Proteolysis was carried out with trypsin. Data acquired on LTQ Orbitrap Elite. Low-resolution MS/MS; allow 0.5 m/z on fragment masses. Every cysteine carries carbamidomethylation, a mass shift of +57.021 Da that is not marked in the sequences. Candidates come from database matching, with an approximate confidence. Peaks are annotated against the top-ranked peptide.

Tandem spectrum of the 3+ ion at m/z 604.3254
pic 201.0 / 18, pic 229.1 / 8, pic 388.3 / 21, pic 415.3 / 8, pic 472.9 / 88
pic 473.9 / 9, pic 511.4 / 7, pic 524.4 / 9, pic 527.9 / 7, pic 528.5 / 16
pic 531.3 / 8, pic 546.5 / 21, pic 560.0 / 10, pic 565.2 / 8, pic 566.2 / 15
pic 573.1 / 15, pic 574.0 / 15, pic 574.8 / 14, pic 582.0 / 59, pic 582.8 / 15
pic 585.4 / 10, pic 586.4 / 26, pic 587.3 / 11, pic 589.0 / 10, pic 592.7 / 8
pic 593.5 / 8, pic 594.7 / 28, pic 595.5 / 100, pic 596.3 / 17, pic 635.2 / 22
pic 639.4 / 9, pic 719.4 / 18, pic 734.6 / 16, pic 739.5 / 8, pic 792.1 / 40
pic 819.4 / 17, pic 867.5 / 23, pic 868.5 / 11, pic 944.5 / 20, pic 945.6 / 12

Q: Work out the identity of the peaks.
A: y6 (531.3) | y8 (719.4) | y11 (944.5) | y11++ (472.9) | y13++ (586.4) | y14++ (635.2) | y16++ (734.6) | y17++ (792.1) | y18+++ (566.2) | b2 (229.1) | b4 (415.3) | b7 (739.5) | b8 (867.5) | b10++ (511.4) | y12-H2O++ (527.9) | a2 (201.0) | b8 M+1 (868.5) | y11 M+1 (945.6)

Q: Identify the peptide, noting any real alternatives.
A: DLDAKPVQPGASTGGAAKK, probability 99%

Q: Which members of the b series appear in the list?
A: b2, b4, b7, b8 and b10.